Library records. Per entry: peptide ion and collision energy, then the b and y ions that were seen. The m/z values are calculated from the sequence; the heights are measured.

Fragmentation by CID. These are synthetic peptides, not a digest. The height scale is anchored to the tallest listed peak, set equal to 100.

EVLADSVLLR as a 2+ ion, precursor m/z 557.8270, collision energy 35
    175.119/11% [y1]
    229.118/15% [b2]
    288.203/33% [y2]
    294.197/2% [y5^2+]
    342.202/11% [b3]
    387.229/2% [y7^2+]
    401.287/59% [y3]
    413.239/12% [b4]
    443.771/56% [y8^2+]
    493.306/7% [y9^2+]
    500.355/36% [y4]
    528.266/7% [b5]
    587.388/56% [y5]
    615.298/3% [b6]
    702.414/100% [y6]
    714.367/5% [b7]
    773.452/68% [y7]
    827.451/5% [b8]
    886.536/60% [y8]
    940.535/4% [b9]

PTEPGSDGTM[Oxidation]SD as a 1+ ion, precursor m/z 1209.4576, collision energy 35
    482.225/1% [b5]
    526.181/3% [y5]
    569.257/2% [b6]
    684.284/15% [b7]
    728.240/1% [y7]
    785.262/3% [y8]
    842.353/5% [b9]
    882.315/100% [y9]
    989.388/5% [b10]
    1011.357/11% [y10]
    1076.420/7% [b11]
    1112.405/2% [y11]

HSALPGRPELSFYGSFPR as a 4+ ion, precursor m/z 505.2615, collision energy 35
    175.119/2% [y1]
    253.640/3% [y4^2+]
    272.172/11% [y2]
    272.821/8% [b8^3+]
    282.150/6% [y5^2+]
    363.682/24% [y6^2+]
    382.540/4% [b11^3+]
    419.240/15% [y3]
    431.563/6% [b12^3+]
    437.216/7% [y7^2+]
    473.249/2% [b9^2+]
    480.732/2% [y8^2+]
    485.917/60% [y12^3+]
    529.791/7% [b10^2+]
    533.935/18% [b15^3+]
    537.274/3% [y9^2+]
    563.294/53% [y5]
    573.307/24% [b11^2+]
    582.958/2% [b16^3+]
    598.649/5% [y16^3+]
    601.796/2% [y10^2+]
    627.660/2% [y17^3+]
    646.841/100% [b12^2+]
    650.322/1% [y11^2+]
    719.395/1% [b7]
    726.357/10% [y6]
    728.373/26% [y12^2+]
    756.883/11% [y13^2+]
    800.399/3% [b15^2+]

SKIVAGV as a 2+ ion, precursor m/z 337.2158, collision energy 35
    118.086/20% [y1]
    175.108/43% [y2]
    216.134/67% [b2]
    246.145/76% [y3]
    278.676/3% [b6^2+]
    329.218/7% [b3]
    345.213/8% [y4]
    428.287/100% [b4]
    458.297/95% [y5]
    499.324/67% [b5]
    556.345/53% [b6]
    586.392/3% [y6]

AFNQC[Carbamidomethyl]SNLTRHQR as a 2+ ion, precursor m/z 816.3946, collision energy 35
    303.178/16% [y2]
    333.156/9% [b3]
    405.738/16% [y6^2+]
    440.236/100% [y3]
    461.214/12% [b4]
    462.760/12% [y7^2+]
    506.276/16% [y8^2+]
    586.291/12% [y9^2+]
    596.338/9% [y4]
    621.245/22% [b5]
    650.320/25% [y10^2+]
    665.309/12% [b11^2+]
    697.385/9% [y5]
    707.342/9% [y11^2+]
    708.277/31% [b6]
    729.339/62% [b12^2+]
    780.876/25% [y12^2+]
    810.469/6% [y6]
    924.512/9% [y7]
    935.404/12% [b8]
    1011.544/6% [y8]
    1036.452/3% [b9]
    1171.575/6% [y9]
    1192.553/78% [b10]
    1329.612/28% [b11]
    1413.676/6% [y11]
    1457.670/56% [b12]

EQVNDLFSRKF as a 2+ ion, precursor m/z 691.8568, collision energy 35
    258.108/19% [b2]
    294.181/20% [y2]
    342.695/6% [y5^2+]
    357.177/7% [b3]
    399.237/8% [y6^2+]
    450.282/14% [y3]
    456.751/4% [y7^2+]
    471.220/4% [b4]
    513.772/17% [y8^2+]
    537.314/52% [y4]
    545.270/14% [b9^2+]
    563.306/55% [y9^2+]
    586.247/23% [b5]
    609.317/100% [b10^2+]
    627.336/43% [y10^2+]
    684.383/69% [y5]
    699.331/3% [b6]
    797.467/90% [y6]
    846.399/6% [b7]
    912.494/27% [y7]
    933.431/2% [b8]
    1026.537/47% [y8]
    1089.532/18% [b9]
    1125.605/28% [y9]
    1217.627/5% [b10]

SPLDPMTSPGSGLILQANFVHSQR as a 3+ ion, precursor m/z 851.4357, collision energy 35
    298.176/2% [b3]
    387.206/1% [y6^2+]
    390.210/4% [y3]
    413.203/21% [b4]
    527.268/5% [y4]
    600.318/4% [y10^2+]
    626.337/2% [y5]
    641.296/2% [b6]
    713.402/6% [y12^2+]
    741.912/2% [y13^2+]
    742.344/11% [b7]
    773.405/3% [y6]
    785.428/1% [y14^2+]
    813.939/2% [y15^2+]
    829.376/10% [b8]
    862.466/10% [y16^2+]
    887.448/3% [y7]
    905.982/10% [y17^2+]
    956.505/11% [y18^2+]
    958.485/5% [y8]
    983.450/2% [b10]
    1022.026/3% [y19^2+]
    1070.482/100% [b11]
    1082.049/1% [b21^2+]
    1086.544/4% [y9]
    1128.066/24% [y21^2+]
    1184.608/5% [y22^2+]
    1189.594/2% [b23^2+]
    1199.628/4% [y10]
    1240.588/2% [b13]

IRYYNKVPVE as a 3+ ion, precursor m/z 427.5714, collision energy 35
    148.060/16% [y1]
    247.129/2% [y2]
    270.192/3% [b2]
    343.198/1% [y6^2+]
    344.182/6% [y3]
    355.685/4% [b5^2+]
    419.732/14% [b6^2+]
    443.250/4% [y4]
    469.266/9% [b7^2+]
    506.261/2% [y8^2+]
    517.793/11% [b8^2+]
    567.327/100% [b9^2+]
    571.345/3% [y5]
    584.311/4% [y9^2+]
    596.319/2% [b4]
    685.388/2% [y6]
    710.362/2% [b5]

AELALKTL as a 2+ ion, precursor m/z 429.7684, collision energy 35
    132.102/6% [y1]
    201.087/58% [b2]
    233.150/31% [y2]
    314.171/28% [b3]
    329.729/19% [y6^2+]
    361.245/22% [y3]
    364.221/8% [b7^2+]
    385.208/28% [b4]
    394.250/3% [y7^2+]
    474.329/36% [y4]
    498.292/33% [b5]
    545.366/58% [y5]
    626.387/25% [b6]
    658.450/100% [y6]
    727.435/25% [b7]

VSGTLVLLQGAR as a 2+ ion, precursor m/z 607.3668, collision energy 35
    175.119/2% [y1]
    187.108/7% [b2]
    244.129/1% [b3]
    246.156/7% [y2]
    303.178/44% [y3]
    329.206/2% [y6^2+]
    345.177/7% [b4]
    431.236/49% [y4]
    435.282/4% [y8^2+]
    458.261/32% [b5]
    485.806/8% [y9^2+]
    514.317/15% [y10^2+]
    544.320/68% [y5]
    557.329/36% [b6]
    557.833/32% [y11^2+]
    657.404/100% [y6]
    670.413/25% [b7]
    756.473/74% [y7]
    783.497/32% [b8]
    869.557/23% [y8]
    911.556/42% [b9]
    968.578/9% [b10]
    970.604/8% [y9]
    1027.626/14% [y10]
    1039.615/9% [b11]
    1114.658/3% [y11]

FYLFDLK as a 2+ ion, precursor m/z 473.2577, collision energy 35
    260.197/19% [y2]
    311.139/47% [b2]
    375.224/2% [y3]
    399.723/2% [y6^2+]
    424.223/11% [b3]
    522.292/23% [y4]
    571.292/1% [b4]
    635.376/100% [y5]
    686.318/15% [b5]
    798.440/5% [y6]
    799.403/3% [b6]

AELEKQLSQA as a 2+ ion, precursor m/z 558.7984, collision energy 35
    201.087/24% [b2]
    218.114/13% [y2]
    286.158/1% [b5^2+]
    305.146/39% [y3]
    314.171/12% [b3]
    406.729/3% [b7^2+]
    418.230/8% [y4]
    443.214/20% [b4]
    450.245/26% [b8^2+]
    458.759/79% [y8^2+]
    514.275/97% [b9^2+]
    523.280/5% [y9^2+]
    546.288/7% [y5]
    571.309/9% [b5]
    674.383/31% [y6]
    699.367/15% [b6]
    803.426/26% [y7]
    812.451/100% [b7]
    899.483/59% [b8]
    916.510/33% [y8]